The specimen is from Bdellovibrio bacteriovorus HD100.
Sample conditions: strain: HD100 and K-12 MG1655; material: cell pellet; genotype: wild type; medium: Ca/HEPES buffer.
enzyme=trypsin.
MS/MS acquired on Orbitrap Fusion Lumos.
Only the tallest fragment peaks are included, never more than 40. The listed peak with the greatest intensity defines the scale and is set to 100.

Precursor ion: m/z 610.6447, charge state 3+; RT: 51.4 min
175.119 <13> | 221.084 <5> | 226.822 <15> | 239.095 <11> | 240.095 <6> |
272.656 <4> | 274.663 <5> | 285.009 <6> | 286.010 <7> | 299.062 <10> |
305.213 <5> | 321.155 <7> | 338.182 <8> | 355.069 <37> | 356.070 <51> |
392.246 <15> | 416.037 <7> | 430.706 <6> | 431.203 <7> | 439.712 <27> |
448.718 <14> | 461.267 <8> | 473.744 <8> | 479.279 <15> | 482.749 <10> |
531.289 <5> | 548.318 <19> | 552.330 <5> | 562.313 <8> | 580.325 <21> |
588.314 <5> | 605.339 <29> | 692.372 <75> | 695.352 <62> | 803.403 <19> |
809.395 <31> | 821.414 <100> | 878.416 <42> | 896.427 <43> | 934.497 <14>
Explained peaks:
175.12,y1
338.18,y2
548.32,y4
274.66,y4++
605.34,y5
692.37,y6
821.41,y7
934.50,y8
392.25,b1
479.28,b2
580.33,b3
695.35,b4
809.40,b5
896.43,b6
321.16,y2-NH3
531.29,y4-NH3
588.31,y5-NH3
803.40,y7-H2O
461.27,b2-H2O
562.31,b3-H2O
878.42,b6-H2O
552.33,a3
305.21,intact tag
ID: (+304.21)-SSTDNSIESGPLYR
P(correct): 99%
Formula: C71[13C]7H125N19[15N]2O29
Monoisotopic mass: 1828.9128 Da
Mass error: -0.3 ppm
Intensity explained: 71%
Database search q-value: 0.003
From protein: Efflux pump component MtrF (mtrF, Q6MHA6)
Protein positions: 2-15
Protein's organism: Bdellovibrio bacteriovorus
Neutral mass: 1828.912 Da
Stretches of unproven order: P11-L12